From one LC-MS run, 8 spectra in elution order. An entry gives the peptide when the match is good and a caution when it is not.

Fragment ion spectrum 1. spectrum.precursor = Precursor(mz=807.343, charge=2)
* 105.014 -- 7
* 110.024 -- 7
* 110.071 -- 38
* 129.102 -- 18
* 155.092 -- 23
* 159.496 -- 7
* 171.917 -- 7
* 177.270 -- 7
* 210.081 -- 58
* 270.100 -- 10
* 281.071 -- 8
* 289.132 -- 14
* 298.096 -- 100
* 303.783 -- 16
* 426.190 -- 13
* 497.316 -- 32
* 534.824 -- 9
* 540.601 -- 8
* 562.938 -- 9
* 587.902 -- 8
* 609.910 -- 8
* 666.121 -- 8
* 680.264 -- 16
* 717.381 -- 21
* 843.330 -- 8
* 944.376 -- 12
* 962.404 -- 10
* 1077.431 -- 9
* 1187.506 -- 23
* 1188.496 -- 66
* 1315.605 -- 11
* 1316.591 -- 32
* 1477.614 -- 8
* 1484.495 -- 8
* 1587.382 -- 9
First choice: HC[Carbamidomethyl]KPFTYSGC[Carbamidomethyl]GGN[Deamidated]K
Estimated probability: 75%
Could also be: none close
Annotated peaks: 110.07 H immonium | 129.10 y1-H2O | 270.10 a2 | 289.13 int(C[Carbamidomethyl]K) | 298.10 b2 | 426.19 b3 | 680.26 y7 | 843.33 y8 | 944.38 y9 | 1188.50 y11 | 1316.59 y12

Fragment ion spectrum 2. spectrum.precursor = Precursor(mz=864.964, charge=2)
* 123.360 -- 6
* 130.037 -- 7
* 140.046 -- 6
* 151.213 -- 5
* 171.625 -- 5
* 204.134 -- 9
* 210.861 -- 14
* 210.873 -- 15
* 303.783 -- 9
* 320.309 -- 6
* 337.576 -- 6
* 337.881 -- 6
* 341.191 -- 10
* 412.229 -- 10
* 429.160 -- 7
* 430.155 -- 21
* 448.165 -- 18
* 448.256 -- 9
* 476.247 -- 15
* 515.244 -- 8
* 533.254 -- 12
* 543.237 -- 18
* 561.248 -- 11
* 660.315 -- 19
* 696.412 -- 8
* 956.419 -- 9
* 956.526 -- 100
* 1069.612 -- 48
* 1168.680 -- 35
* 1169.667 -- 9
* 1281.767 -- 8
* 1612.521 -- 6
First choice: SGTSDIVLPHK[Carbamidomethyl]VPHGK
Estimated probability: 25%
Could also be: SGTSDIVLPH[Carbamidomethyl]KVPHGK 10%
Annotated peaks for the leading candidate: 204.13 y2 | 341.19 y3 | 430.16 b5-H2O | 448.17 b5 | 533.25 a6 | 543.24 b6-H2O | 561.25 b6 | 660.32 b7 | 956.53 y8 | 1069.61 y9 | 1168.68 y10 | 1281.77 y11

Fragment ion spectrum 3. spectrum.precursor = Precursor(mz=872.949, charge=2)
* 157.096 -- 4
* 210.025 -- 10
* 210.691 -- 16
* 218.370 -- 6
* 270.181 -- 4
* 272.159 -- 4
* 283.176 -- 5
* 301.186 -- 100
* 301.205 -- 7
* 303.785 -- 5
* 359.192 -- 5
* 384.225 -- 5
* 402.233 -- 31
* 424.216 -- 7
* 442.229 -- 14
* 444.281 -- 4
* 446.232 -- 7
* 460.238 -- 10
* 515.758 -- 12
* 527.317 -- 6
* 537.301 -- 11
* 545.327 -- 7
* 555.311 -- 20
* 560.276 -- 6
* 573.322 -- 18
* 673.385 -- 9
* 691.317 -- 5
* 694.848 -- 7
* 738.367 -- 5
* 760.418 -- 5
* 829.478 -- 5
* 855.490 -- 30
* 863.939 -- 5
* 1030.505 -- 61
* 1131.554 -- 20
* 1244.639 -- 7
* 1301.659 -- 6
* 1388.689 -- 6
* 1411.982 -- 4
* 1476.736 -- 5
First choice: VGISSGLTPGK[Carbamidomethyl]MNPSSR
Estimated probability: 70%
Could also be: none close
Annotated peaks: 157.10 b2 | 270.18 b3 | 272.16 int(GLT) | 359.19 int(SGLT) | 446.23 y4 | 515.76 y9^2 | 560.28 y5 | 691.32 y6 | 694.85 y13^2 | 738.37 y14^2 | 863.94 p-H2O^2 | 1030.51 y9 | 1131.55 y10 | 1244.64 y11 | 1301.66 y12 | 1388.69 y13

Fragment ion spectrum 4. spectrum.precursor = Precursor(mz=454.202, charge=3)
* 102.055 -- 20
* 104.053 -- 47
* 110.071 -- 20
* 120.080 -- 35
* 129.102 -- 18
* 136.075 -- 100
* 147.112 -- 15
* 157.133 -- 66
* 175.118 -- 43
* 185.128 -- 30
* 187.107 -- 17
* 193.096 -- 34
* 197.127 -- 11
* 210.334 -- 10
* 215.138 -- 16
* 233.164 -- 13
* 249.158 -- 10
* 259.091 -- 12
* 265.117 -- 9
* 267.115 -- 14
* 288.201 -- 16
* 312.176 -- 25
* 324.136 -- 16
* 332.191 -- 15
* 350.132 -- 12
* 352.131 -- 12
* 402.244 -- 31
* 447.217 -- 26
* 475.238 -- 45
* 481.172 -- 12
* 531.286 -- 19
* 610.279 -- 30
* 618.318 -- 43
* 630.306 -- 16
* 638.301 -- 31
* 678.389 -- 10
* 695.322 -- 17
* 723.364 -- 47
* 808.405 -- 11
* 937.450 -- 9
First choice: M[Carbamidomethyl]YEELYYHR
Estimated probability: 50%
Could also be: MYEE[Carbamidomethyl]LYYHR 5%
Annotated peaks for the leading candidate: 102.06 E immonium | 104.05 M immonium | 110.07 H immonium | 136.08 Y immonium | 175.12 y1 | 312.18 y2 | 324.14 a2 | 352.13 b2 | 475.24 y3 | 481.17 b3 | 638.30 y4

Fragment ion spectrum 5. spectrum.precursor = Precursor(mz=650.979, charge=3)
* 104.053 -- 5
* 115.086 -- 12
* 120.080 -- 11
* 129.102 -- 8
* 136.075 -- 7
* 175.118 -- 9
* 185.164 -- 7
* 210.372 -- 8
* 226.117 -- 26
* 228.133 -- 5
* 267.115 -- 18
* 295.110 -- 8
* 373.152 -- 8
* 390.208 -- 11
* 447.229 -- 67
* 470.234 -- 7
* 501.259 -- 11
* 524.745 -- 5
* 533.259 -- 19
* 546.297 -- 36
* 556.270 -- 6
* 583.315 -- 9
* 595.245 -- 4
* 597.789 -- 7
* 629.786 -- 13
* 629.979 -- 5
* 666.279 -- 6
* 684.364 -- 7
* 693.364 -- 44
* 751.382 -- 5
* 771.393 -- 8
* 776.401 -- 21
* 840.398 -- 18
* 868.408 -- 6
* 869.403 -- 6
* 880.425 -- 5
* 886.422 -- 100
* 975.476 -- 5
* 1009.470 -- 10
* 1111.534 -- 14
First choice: no confident match

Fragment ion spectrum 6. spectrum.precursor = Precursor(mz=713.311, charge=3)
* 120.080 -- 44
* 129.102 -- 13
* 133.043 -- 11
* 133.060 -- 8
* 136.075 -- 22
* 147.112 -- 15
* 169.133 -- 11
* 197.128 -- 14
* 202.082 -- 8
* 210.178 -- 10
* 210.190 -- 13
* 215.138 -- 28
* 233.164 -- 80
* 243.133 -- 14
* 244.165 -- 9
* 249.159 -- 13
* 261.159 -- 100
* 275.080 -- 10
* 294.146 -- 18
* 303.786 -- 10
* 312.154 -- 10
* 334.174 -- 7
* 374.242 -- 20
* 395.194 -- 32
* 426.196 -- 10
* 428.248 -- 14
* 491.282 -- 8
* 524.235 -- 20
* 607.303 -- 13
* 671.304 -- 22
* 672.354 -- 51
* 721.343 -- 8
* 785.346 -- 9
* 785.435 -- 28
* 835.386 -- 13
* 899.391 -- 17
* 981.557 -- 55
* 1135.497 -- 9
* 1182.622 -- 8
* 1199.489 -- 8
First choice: QFIFGGC[Carbamidomethyl]QGNENNFETM[Oxidation]K isolated at M+1
Estimated probability: 90%
Could also be: none close
Annotated peaks: 120.08 F immonium | 129.10 y1-H2O | 133.04 C(cam) immonium | 147.11 y1 | 275.08 int(GGC[Carbamidomethyl]) | 294.15 y2 | 395.19 y3 | 524.24 y4 | 607.30 y5-CH4SO | 671.30 y5 | 721.34 y6-CH4SO | 785.35 y6 | 835.39 y7-CH4SO | 899.39 y7 | 1135.50 y10-CH4SO | 1199.49 y10

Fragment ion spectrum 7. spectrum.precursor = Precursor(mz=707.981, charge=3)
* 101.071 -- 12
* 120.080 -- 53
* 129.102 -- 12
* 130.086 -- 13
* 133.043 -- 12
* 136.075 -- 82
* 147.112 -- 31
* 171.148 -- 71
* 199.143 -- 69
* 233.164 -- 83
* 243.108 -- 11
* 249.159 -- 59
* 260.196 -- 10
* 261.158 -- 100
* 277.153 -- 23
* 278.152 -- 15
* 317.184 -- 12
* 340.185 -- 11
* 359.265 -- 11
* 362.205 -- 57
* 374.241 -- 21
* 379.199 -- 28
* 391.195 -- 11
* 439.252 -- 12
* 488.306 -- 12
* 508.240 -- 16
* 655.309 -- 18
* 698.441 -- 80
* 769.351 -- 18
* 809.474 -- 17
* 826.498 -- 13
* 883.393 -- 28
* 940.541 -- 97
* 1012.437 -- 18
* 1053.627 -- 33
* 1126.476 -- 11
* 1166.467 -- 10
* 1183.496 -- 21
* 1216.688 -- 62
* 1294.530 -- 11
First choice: QFIFGGC[Carbamidomethyl]QGNENNFETMK isolated at M+1
Estimated probability: 90%
Could also be: none close
Annotated peaks: 101.07 a1 | 120.08 F immonium | 129.10 y1-H2O | 130.09 y1-NH3 | 133.04 C(cam) immonium | 147.11 y1 | 278.15 y2 | 379.20 y3 | 508.24 y4 | 655.31 y5 | 769.35 y6 | 883.39 y7 | 1012.44 y8 | 1126.48 y9 | 1166.47 y10-NH3 | 1183.50 y10 | 1294.53 y11-NH3

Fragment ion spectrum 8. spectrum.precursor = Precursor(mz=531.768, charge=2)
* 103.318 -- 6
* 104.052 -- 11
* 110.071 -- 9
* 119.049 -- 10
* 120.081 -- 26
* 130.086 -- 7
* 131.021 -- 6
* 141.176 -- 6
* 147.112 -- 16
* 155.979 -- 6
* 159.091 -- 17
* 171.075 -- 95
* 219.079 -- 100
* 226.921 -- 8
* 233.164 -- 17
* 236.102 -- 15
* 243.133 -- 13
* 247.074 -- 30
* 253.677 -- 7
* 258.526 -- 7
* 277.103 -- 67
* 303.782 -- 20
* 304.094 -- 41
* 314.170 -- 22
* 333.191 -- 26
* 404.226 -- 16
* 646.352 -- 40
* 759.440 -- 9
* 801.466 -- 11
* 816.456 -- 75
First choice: DMGILEAWK
Estimated probability: 99%
Could also be: none close
Annotated peaks: 104.05 M immonium | 130.09 y1-NH3 | 147.11 y1 | 159.09 W immonium | 219.08 a2 | 243.13 int(LE) | 247.07 b2 | 304.09 b3 | 314.17 int(LEA) | 333.19 y2 | 404.23 y3 | 646.35 y5 | 759.44 y6 | 816.46 y7

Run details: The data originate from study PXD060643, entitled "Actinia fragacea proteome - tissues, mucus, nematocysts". organism=Actinia fragacea. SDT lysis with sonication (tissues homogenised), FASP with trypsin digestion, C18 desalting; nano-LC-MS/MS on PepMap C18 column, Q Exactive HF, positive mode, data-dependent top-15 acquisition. Proteins were subjected to digestion with trypsin. Instrument = Q Exactive HF; fragmentation = HCD.